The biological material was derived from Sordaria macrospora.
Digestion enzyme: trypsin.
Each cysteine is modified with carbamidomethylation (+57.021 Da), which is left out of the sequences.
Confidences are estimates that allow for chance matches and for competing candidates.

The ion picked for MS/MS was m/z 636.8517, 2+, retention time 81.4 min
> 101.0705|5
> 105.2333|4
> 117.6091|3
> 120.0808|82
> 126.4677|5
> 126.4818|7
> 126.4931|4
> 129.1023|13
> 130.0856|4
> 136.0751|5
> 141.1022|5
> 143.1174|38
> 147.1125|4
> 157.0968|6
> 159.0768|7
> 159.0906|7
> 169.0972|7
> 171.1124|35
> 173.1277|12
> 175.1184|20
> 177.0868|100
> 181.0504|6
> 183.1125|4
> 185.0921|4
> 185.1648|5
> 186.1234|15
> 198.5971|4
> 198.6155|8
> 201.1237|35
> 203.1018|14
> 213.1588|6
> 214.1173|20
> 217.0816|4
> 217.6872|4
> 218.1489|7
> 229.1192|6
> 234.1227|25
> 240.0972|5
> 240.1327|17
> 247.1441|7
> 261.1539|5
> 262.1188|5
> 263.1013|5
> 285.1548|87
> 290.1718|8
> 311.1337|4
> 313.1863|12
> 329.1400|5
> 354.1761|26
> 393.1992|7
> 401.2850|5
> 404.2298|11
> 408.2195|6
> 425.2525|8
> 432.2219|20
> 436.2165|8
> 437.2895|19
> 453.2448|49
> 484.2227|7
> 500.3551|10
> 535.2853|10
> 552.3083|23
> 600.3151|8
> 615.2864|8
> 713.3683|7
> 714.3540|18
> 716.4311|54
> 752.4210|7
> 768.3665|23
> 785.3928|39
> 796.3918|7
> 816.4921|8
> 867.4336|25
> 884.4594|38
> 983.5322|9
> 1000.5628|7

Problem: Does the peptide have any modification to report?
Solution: Nope.

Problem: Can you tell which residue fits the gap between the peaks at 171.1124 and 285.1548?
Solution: Measured gap 114.0424 versus residue mass 114.0429: a match to asparagine (N).

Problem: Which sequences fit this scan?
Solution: AVNFPAANVVLSA (secure)

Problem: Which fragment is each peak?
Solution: F immonium 120.08 | int(PA-CO) 141.10 | a(2) 143.12 | y(2)-H2O 159.08 | int(PA) 169.10 | b(2) 171.11 | int(LS-CO) 173.13 | y(2) 177.09 | int(LS-H2O) 183.11 | int(VL-CO) 185.16 | int(VN-CO) 186.12 | int(LS) 201.12 | int(VL) 213.16 | int(VN) 214.12 | int(NF-CO) 234.12 | int(PAA) 240.13 | int(NF) 262.12 | b(3) 285.15 | y(3) 290.17 | int(NVV) 313.19 | int(PAAN) 354.18 | a(4) 404.23 | b(4) 432.22 | int(PAANV) 453.24 | b(6) 600.32 | b(8)-NH3 768.37 | b(8) 785.39 | b(9)-NH3 867.43 | b(9) 884.46 | b(10) 983.53

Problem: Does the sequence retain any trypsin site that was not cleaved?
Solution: None.

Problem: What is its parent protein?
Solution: Uncharacterized protein (SMACR_01567, A0A8S9A1I9), residues 20 to 32.